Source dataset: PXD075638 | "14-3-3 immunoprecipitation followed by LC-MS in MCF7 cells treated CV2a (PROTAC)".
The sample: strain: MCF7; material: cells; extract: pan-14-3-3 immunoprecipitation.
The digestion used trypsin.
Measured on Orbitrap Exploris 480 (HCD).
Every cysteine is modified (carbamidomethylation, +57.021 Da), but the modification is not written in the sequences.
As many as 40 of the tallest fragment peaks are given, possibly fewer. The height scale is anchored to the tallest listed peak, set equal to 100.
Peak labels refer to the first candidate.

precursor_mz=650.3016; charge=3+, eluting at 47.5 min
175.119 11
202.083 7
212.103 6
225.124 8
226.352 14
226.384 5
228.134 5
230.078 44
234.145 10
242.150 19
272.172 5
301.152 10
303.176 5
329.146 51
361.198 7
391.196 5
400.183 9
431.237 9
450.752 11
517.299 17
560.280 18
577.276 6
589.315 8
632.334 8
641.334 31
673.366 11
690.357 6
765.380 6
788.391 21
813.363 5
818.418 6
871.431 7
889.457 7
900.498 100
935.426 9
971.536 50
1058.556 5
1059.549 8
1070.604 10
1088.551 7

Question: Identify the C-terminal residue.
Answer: That is arginine (R).

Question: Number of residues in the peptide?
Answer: Residues: 16.

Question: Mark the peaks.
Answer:
* 175.119 = y(1)
* 303.176 = y(2)
* 431.237 = y(3)
* 560.280 = y(4)
* 673.366 = y(5)
* 788.391 = y(6)
* 935.426 = y(7)
* 242.150 = b(2)
* 871.431 = y(7)-64
* 225.124 = b(2)-17

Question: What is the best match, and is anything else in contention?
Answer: LQQELDDATM(ox)DLEQQR, probability 99%
Likely co-fragmented peptide: NDVAPTLMSVPR, 2+, precursor 650.34. Ions: b(2) 230.078, y(2) 272.172, b(3) 329.146, b(4) 400.183, y(5) 589.315, y(8) 900.498, y(9) 971.536, y(10) 1070.604